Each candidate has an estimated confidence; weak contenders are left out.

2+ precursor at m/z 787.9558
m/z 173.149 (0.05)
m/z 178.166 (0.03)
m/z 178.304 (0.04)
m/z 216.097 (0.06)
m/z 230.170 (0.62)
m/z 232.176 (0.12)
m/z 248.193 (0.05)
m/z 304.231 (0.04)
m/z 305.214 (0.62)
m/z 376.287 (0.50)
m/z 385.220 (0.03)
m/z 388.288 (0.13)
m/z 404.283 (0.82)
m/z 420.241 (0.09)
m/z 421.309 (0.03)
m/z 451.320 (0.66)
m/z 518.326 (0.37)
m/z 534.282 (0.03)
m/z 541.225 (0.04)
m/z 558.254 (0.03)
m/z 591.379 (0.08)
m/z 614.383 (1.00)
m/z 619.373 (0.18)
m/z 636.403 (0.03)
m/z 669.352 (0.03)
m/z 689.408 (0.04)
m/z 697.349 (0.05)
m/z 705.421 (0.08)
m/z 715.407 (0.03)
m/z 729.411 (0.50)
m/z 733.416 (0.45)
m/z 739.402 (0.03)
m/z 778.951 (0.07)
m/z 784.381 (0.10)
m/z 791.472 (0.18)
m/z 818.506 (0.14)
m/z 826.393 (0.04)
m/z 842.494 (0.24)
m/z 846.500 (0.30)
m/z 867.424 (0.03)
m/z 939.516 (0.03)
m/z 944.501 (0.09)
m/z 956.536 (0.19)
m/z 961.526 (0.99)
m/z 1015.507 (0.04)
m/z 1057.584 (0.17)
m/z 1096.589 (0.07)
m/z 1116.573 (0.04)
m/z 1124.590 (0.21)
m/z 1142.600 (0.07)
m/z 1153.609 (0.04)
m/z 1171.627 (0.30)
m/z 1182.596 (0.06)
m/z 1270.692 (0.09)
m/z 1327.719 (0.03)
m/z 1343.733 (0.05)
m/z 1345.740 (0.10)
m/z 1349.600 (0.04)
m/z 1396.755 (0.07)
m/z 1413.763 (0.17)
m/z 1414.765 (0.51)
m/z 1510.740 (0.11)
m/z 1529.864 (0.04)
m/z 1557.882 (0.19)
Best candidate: [TMTpro]-VNTNLDYK[TMTpro]
Match probability: 0.99
Lower-ranked matches: n/a
Elemental formula: C58[13C]14H117N13[15N]4O21
Calculated monoisotopic mass: 1573.8961 Da
Cleavages seen: 7 of 7
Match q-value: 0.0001
Protein: Nebulin (Neb, A0A571BF58)
Residues the ladder does not order: none
Ions assigned: y1 at 451.320 | y2 at 614.383 | y3 at 729.411 | y4 at 842.494 | y5 at 956.536 | y6 at 1057.584 | y7 at 1171.627 | b1 at 404.283 | b2 at 518.326 | b3 at 619.373 | b4 at 733.416 | b5 at 846.500 | b6 at 961.526 | b7 at 1124.590 | y5-NH3 at 939.516 | y7-H2O at 1153.609 | b4-H2O at 715.407 | b6-NH3 at 944.501 | a1 at 376.287 | a3 at 591.379 | a4 at 705.421 | a5 at 818.506 | a7 at 1096.589 | precursor-H2O++ at 778.951 | int. NT at 216.097 | whole tag at 305.214

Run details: The sample was obtained from Mus musculus. Experimental condition: strain: C57BL/6J; genotype: wild type; mixed in run: ages 6, 15, 24 and 30 months. Cleaved with trypsin. Recorded on Orbitrap Fusion Lumos.